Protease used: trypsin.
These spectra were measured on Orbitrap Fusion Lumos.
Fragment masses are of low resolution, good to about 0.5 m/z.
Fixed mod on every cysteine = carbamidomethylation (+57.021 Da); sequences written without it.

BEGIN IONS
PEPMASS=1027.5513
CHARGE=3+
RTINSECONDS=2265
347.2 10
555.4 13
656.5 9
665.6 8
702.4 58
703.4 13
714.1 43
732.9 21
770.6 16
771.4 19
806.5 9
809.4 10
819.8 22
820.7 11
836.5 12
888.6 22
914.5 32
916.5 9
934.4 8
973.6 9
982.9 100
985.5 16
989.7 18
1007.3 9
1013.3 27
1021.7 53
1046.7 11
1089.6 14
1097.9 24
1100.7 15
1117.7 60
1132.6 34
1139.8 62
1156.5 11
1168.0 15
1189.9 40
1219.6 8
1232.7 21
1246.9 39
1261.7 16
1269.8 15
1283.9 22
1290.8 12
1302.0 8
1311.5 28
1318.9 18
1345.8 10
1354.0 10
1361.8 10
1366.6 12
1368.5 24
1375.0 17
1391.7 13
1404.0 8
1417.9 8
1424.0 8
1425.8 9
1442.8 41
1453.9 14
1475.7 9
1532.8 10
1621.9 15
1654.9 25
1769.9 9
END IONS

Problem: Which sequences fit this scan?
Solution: NTVIVEDDRIRDLVPIDQTPFEVAVAR
Confidence: high, 99%

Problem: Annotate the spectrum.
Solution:
| m/z | ion |
|---|---|
| 656.5 | b6 or b11^2+ |
| 714.1 | b12^2+ |
| 732.9 | y19^3+ |
| 770.6 | b13^2+ |
| 771.4 | b7 or y14^2+ |
| 809.4 | y21^3+ |
| 819.8 | b14^2+ or y15-17^2+ |
| 888.6 | y8 |
| 973.6 | b17-18^2+ |
| 982.9 | b17^2+ |
| 989.7 | y9 |
| 1021.7 | parent-18^3+ |
| 1046.7 | b18^2+ |
| 1100.7 | y10-17 |
| 1117.7 | y10 |
| 1219.6 | b21^2+ |
| 1232.7 | y11 |
| 1283.9 | b22^2+ |
| 1345.8 | y12 |
| 1375.0 | y24-18^2+ |
| 1425.8 | y13-17 |
| 1442.8 | y13 |
| 1453.9 | b26^2+ |
| 1654.9 | y15 |
| 1769.9 | y16 |

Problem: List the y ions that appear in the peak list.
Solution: y8, y9, y10, y11, y12, y13, y15, y16, y19 and y21.

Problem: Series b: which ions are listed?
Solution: b12, b13, b17, b18, b21, b22 and b26.

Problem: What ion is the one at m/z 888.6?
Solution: m/z 888.6 = y8; the last 8 residues (PFEVAVAR), charge 1+.